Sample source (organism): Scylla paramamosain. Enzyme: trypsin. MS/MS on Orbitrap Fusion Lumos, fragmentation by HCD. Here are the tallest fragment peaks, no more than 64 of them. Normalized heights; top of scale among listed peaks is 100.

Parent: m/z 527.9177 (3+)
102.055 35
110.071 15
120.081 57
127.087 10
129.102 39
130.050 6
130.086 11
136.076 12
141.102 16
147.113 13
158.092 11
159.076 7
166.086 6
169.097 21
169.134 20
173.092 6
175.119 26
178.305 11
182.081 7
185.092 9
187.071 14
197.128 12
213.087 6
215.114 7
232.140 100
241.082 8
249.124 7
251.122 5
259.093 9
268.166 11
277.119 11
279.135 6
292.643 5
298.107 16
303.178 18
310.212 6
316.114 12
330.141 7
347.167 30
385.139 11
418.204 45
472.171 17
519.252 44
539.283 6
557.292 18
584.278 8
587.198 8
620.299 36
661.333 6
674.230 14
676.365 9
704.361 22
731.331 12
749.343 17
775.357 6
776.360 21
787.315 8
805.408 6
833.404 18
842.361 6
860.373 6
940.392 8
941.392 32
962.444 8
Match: KLGEEFEETTADGR
Certainty: firm, 99%
Error: -0.4 ppm; Bond coverage: 9 of 13; Residues the ladder does not order: K1-E5
Fragment matches: 175.119 y1, 232.140 y2, 347.167 y3, 418.204 y4, 519.252 y5, 620.299 y6, 749.343 y7, 557.292 b5, 704.361 b6, 833.404 b7, 962.444 b8, 158.092 y1-NH3, 215.114 y2-NH3, 330.141 y3-NH3, 251.122 y5-H2O++, 731.331 y7-H2O, 860.373 y8-H2O, 141.102 b3-H2O++, 539.283 b5-H2O, 676.365 a6, 805.408 a7, 159.076 int GE-CO, 173.092 int TA, 187.071 int GE, 241.082 int EE-H2O, 249.124 int EF-CO, 259.093 int EE, 277.119 int EF, 316.114 int GEE, 102.055 E immonium, 120.081 F immonium